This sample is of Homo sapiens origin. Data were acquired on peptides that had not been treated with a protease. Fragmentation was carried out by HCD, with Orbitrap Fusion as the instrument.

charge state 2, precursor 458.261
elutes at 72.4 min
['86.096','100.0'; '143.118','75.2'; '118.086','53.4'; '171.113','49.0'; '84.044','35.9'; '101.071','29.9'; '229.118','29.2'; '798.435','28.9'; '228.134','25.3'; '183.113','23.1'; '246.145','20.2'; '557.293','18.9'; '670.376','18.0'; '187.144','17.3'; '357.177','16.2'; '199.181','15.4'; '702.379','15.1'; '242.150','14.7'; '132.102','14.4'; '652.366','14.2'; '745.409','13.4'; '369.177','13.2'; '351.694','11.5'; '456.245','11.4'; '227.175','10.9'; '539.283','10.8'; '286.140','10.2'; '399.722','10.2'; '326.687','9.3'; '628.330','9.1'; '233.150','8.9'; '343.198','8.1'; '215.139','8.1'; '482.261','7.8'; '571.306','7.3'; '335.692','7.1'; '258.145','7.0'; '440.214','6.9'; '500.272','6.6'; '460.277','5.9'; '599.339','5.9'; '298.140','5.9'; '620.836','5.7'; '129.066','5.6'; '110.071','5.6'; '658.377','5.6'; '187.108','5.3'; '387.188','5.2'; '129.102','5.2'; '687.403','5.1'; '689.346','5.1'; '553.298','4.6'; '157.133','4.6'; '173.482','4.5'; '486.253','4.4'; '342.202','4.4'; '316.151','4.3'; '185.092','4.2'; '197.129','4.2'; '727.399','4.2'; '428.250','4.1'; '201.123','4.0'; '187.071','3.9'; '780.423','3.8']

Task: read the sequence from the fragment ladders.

For precursor m/z 458.261 and charge 2+: neutral mass 914.507 Da.

y ions in order from the C-terminus, measured from water plus a proton (19.018):
y1 118.086: +99.068 = V
y2 246.145: +128.059 = Q
y4 460.277: +214.132 = a gap that fits L/I + T (order open)
y(n) 745.409: +285.132 = a gap that fits E + R, or V + W (order open)
Remaining mass between the last y ion and MH+: 170.11 = a gap that fits A + V, or G + L/I (order open)

Starting from a proton (1.007), the b series reads from the N-terminus:
b2 171.113: +170.106 = a gap that fits A + V, or G + L/I (order open)
b3 242.150: +71.037 = A
b4 357.177: +115.027 = D
b5 456.245: +99.068 = V
b6 557.293: +101.048 = T
b7 670.376: +113.083 = L/I
b8 798.435: +128.059 = Q
Delta (MH+ - H2O - last b): 99.07 = V

Together the steps give (170.106 Da)ADVTLQV, with each open stretch written as its mass. L is written for L/I.

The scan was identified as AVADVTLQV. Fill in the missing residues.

Gap 170.106 -> AV (170.106)
The peptide's calculated mass is 914.507 Da.

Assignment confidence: very strong
Interpreted peaks: {"84.044": "immonium Q-NH3", "86.096": "immonium L/I", "101.071": "immonium Q", "118.086": "y1+", "143.118": "a2+", "171.113": "b2+", "183.113": "VT-H2O internal", "187.071": "AD internal", "187.144": "TL-CO internal", "197.129": "TL-H2O internal", "201.123": "VT internal", "215.139": "TL internal", "228.134": "y2-H2O+", "229.118": "y2-NH3+", "242.150": "b3+", "246.145": "y2+", "286.140": "VAD internal", "298.140": "DVT-H2O internal", "316.151": "DVT internal", "342.202": "y3-NH3+", "343.198": "TLQ internal", "357.177": "b4+", "387.188": "ADVT internal", "428.250": "a5+", "456.245": "b5+", "460.277": "y4+", "539.283": "b6-H2O+", "557.293": "b6+", "652.366": "b7-H2O+", "670.376": "b7+", "727.399": "y7-H2O+", "745.409": "y7+", "780.423": "b8-H2O+", "798.435": "b8+"}